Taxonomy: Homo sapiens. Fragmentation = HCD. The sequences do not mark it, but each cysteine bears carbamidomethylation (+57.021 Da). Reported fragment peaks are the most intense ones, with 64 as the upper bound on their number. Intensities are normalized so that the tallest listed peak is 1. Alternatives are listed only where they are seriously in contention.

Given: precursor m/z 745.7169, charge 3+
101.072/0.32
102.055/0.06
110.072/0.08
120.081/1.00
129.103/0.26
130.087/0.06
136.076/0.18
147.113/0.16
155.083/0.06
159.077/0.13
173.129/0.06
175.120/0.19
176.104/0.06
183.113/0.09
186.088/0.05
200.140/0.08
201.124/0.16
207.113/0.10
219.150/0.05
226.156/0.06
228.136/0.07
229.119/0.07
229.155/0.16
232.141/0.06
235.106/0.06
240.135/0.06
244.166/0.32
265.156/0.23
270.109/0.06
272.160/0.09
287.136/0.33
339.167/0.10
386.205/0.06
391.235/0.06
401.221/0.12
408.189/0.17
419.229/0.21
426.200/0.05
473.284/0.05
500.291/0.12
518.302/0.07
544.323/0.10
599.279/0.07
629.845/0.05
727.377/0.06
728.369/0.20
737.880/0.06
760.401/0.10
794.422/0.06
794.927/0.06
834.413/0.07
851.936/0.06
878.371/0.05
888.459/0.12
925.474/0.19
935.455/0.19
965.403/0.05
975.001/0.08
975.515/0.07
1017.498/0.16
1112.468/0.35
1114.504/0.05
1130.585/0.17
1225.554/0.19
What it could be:
1. TGQVFDLSEKLEQSEAQLGR [99%]
Monoisotopic mass: 2234.1179 Da
Matched intensity: 42%
Bonds covered: 15 of 19
Organism: Homo sapiens
Explained peaks:
- immonium Q, 101.072
- immonium E, 102.055
- immonium F, 120.081
- b2, 159.077
- y1, 175.120
- y2, 232.141
- b3-NH3, 270.109
- b3, 287.136
- b4, 386.205
- y4, 473.284
- y5, 544.323
- y11++, 629.845
- y13++, 737.880
- y7, 760.401
- y14++, 794.422
- y14++ iso1, 794.927
- y15++, 851.936
- y8, 888.459
- y16++, 925.474
- y17++, 975.001
- y9, 1017.498
- y10, 1130.585